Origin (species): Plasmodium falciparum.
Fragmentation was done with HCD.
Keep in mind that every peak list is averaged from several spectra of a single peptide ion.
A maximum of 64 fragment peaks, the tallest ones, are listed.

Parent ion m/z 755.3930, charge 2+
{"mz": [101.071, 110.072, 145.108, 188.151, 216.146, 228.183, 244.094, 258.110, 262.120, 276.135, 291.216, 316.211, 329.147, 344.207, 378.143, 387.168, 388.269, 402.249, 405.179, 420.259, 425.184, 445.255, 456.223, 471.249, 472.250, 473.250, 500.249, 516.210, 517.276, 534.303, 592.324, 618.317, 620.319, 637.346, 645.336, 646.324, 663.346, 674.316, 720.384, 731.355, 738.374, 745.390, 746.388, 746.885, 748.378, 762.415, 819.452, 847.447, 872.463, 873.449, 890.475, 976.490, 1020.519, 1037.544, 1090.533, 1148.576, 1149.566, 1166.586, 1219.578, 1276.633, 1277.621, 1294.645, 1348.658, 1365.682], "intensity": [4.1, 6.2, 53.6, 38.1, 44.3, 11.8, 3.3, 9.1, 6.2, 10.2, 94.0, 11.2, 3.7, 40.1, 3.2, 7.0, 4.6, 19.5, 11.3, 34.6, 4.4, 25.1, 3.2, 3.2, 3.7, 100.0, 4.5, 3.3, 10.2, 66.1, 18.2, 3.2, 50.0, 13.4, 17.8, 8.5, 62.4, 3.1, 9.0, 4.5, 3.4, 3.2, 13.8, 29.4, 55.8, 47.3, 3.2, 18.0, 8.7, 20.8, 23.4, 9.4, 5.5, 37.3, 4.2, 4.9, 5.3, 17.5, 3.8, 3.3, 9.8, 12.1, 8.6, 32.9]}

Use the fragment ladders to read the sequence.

Precursor: m/z 755.3930; charge: 2+; neutral mass: 1508.771 Da.

Starting from water plus a proton (19.018), the y series reads from the C-terminus:
y1 291.216: +272.198 = K(+144.10)
y2 420.259: +129.043 = E
y3 534.303: +114.044 = N
y4 663.346: +129.043 = E
y5 762.415: +99.069 = V
y6 890.475: +128.060 = Q
y7 1037.544: +147.069 = F
y8 1166.586: +129.042 = E
y9 1294.645: +128.059 = Q
Gap from the last y ion to MH+: 215.13 = A with the terminal +144.10

b ladder, read from the N-terminal end, beginning with a proton (1.007):
b1 216.146: +215.139 = A with the terminal +144.10
b2 344.207: +128.061 = Q
b3 473.250: +129.043 = E
b4 620.319: +147.069 = F
b5 748.378: +128.059 = Q
b6 847.447: +99.069 = V
b7 976.490: +129.043 = E
b8 1090.533: +114.043 = N
b9 1219.578: +129.045 = E
Subtracting water and the last b ion from MH+: 272.19 = K(+144.10)

Calculated mass 1508.771 Da; matched peptide (+144.10)-AQEFQVENEK(+144.10).

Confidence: confident
Peak identities:
291.22	y1
420.26	y2
534.30	y3
663.35	y4
762.42	y5
890.48	y6
1037.54	y7
1166.59	y8
1294.65	y9
216.15	b1
344.21	b2
473.25	b3
620.32	b4
748.38	b5
847.45	b6
976.49	b7
1090.53	b8
1219.58	b9
402.25	y2-18
517.28	y3-17
645.34	y4-18
646.32	y4-17
745.39	y5-17
872.46	y6-18
873.45	y6-17
1020.52	y7-17
1148.58	y8-18
1149.57	y8-17
1276.63	y9-18
1277.62	y9-17
456.22	b3-17
731.36	b5-17
188.15	a1
316.21	a2
445.26	a3
592.32	a4
720.38	a5
819.45	a6
746.39	precursor-18^2
746.89	precursor-17^2
244.09	internal EN
258.11	internal QE
276.14	internal FQ
387.17	internal QEF-18
405.18	internal QEF
101.07	immonium Q
145.11	whole tag